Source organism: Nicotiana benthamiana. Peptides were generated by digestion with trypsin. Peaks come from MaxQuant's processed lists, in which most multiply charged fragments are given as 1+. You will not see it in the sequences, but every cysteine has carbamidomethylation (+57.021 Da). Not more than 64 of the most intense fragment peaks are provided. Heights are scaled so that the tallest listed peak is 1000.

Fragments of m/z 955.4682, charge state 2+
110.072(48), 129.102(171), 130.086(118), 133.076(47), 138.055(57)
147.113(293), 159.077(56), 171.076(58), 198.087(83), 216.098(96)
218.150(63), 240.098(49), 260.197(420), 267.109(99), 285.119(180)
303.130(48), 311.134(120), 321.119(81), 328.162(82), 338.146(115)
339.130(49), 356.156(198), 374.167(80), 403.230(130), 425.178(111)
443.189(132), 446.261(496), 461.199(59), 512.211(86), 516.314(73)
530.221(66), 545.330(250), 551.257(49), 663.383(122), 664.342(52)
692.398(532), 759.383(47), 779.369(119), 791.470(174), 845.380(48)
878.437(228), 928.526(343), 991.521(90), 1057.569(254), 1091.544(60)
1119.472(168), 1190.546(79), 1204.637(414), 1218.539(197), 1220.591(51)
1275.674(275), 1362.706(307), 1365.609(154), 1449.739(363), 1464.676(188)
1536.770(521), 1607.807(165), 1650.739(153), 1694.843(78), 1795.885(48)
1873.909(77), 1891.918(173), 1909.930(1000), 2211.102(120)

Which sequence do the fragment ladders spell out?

The precursor appears at m/z 955.4682 with charge 2+; its neutral mass is 1908.922 Da.

y ladder as read from the C-terminus, with water plus a proton (19.018) as the base:
y1 147.113: +128.095 = K
y2 260.197: +113.084 = L/I
y(n) 446.261: +186.064 = perhaps W, or A + D, or E + G (order unknown)
y(n) 545.330: +99.069 = V
y(n) 692.398: +147.068 = F
y(n) 791.470: +99.072 = V
y(n) 928.526: +137.056 = H
y(n) 1057.569: +129.043 = E
y(n) 1204.637: +147.068 = F
y(n) 1275.674: +71.037 = A
y(n) 1362.706: +87.032 = S
y(n) 1449.739: +87.033 = S
y(n) 1536.770: +87.031 = S
y(n) 1607.807: +71.037 = A
y(n) 1694.843: +87.036 = S
y(n) 1795.885: +101.042 = T
The last y ion falls 114.04 short of MH+, which corresponds to possibly N, or G + G

b series, N-terminal end first, starting from the mass of a proton (1.007):
b(n) 216.098: +215.091 = perhaps N + T, or Q + S (order unknown)
b(n) 303.130: +87.032 = S
b(n) 374.167: +71.037 = A
b(n) 461.199: +87.032 = S
b(n) 1119.472: +658.273 = an unassigned stretch
b(n) 1218.539: +99.067 = V
b(n) 1365.609: +147.070 = F
b(n) 1464.676: +99.067 = V
b(n) 1650.739: +186.063 = perhaps W, or A + D, or E + G (order unknown)
Interval from the last b ion to the full peptide (MH+ less H2O): 241.18 = perhaps K + L/I (order unknown)

So far the sequence reads [gap 114.04]TSASSSAFEHVFV[gap 186.063]LK, with masses in place of the unread parts. Leu and Ile weigh the same, so both are written L.

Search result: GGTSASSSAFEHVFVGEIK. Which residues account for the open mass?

- GG: calculated 114.043, observed 114.04
- GE: calculated 186.064, observed 186.063
Whole peptide: calculated 1908.922 Da, measured 1908.922.

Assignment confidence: 99%
Assignments: 110.07 = Imm-H | 129.10 = y1-H2O | 130.09 = y1-NH3 | 147.11 = y1 | 159.08 = int GT | 198.09 = b3-H2O | 216.10 = b3 | 260.20 = y2 | 267.11 = int EH | 285.12 = b4-H2O | 303.13 = b4 | 356.16 = b5-H2O | 374.17 = b5 | 443.19 = b6-H2O | 446.26 = y4 | 461.20 = b6 | 530.22 = b7-H2O | 545.33 = y5 | 692.40 = y6 | 791.47 = y7 | 928.53 = y8 | 1057.57 = y9 | 1119.47 = b12 | 1190.55 = a13 | 1204.64 = y10 | 1218.54 = b13 | 1275.67 = y11 | 1362.71 = y12 | 1365.61 = b14 | 1449.74 = y13 | 1464.68 = b15 | 1536.77 = y14 | 1607.81 = y15 | 1650.74 = b17 | 1694.84 = y16 | 1795.89 = y17 | 1909.93 = parent